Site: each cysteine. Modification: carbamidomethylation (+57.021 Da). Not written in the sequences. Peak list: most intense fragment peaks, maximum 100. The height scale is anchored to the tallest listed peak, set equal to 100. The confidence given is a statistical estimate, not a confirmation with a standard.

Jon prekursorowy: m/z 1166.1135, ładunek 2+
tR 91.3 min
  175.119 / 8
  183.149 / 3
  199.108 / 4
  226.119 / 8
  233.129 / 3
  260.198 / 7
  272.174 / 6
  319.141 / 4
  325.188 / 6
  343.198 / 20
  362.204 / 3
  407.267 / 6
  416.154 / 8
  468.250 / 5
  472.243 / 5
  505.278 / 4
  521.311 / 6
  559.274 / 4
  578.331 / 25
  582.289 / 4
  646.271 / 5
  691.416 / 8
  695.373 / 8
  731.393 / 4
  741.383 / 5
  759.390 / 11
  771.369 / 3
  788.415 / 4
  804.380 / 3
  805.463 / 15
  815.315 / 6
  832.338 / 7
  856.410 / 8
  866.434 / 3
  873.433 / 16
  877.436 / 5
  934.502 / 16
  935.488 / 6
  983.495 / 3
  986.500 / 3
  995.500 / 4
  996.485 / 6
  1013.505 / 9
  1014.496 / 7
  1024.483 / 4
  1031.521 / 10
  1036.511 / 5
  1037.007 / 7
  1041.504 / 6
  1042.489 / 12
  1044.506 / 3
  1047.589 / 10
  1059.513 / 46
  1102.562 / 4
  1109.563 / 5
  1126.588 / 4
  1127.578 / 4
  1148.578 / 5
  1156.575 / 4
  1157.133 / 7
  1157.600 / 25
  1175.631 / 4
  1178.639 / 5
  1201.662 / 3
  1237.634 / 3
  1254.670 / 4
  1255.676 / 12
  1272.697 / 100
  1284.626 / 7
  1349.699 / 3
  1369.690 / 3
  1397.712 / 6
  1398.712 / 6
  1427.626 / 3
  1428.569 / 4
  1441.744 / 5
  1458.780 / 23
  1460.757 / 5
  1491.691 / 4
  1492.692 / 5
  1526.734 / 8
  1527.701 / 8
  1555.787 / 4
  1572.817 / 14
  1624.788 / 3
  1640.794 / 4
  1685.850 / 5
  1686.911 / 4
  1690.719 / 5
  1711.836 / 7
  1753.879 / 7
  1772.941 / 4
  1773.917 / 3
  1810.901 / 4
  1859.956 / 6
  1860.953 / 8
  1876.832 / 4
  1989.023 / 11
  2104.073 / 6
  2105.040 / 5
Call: KVN[Deamidated]ESSLNWPQLENIGNFIK
Confidence: high, 98%
Modified residues: deamidation on N3 | Elemental formula: C105H163N27O33 | Share of listed intensity explained: 69% | Backbone bonds with an ion: 15 of 19 | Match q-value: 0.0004 | Protein match: Calponin-3 (CNN3, Q15417) | Location: 72-91 | Taxon: Homo sapiens
Marked peaks: 260.198: y2, 407.267: y3, 521.311: y4, 578.331: y5, 691.416: y6, 805.463: y7, 934.502: y8, 1047.589: y9, 1272.697: y11, 1458.780: y12, 1572.817: y13, 1772.941: y15, 1859.956: y16, 1989.023: y17, 343.198: b3, 472.243: b4, 559.274: b5, 759.390: b7, 873.433: b8, 1059.513: b9, 1156.575: b10, 1284.626: b11, 1397.712: b12, 1640.794: b14, 1753.879: b15, 877.436: b15^2, 1810.901: b16, 1036.511: b18^2, 1255.676: y11-17, 1441.744: y12-17, 1555.787: y13-17, 986.500: y17-17^2, 325.188: b3-18, 741.383: b7-18, 856.410: b8-17, 1041.504: b9-18, 1042.489: b9-17, 731.393: a7, 1031.521: a9, 1157.600: precursor-17^2, 226.119: internal-PQ, 319.141: internal-GNF, 468.250: internal-PQLE, 582.289: internal-PQLEN, 695.373: internal-PQLENI, 1037.007: b18^2 isotope, 1398.712: b12 isotope, 1860.953: y16 isotope

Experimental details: Taxon: Homo sapiens. The sample: material: anti-Flag immunoprecipitate from whole-cell lysate; extract: Flag affinity pull-down, SDS-PAGE gel bands. Cleavage enzyme: trypsin. How were the spectra acquired? On Q Exactive HF, using HCD.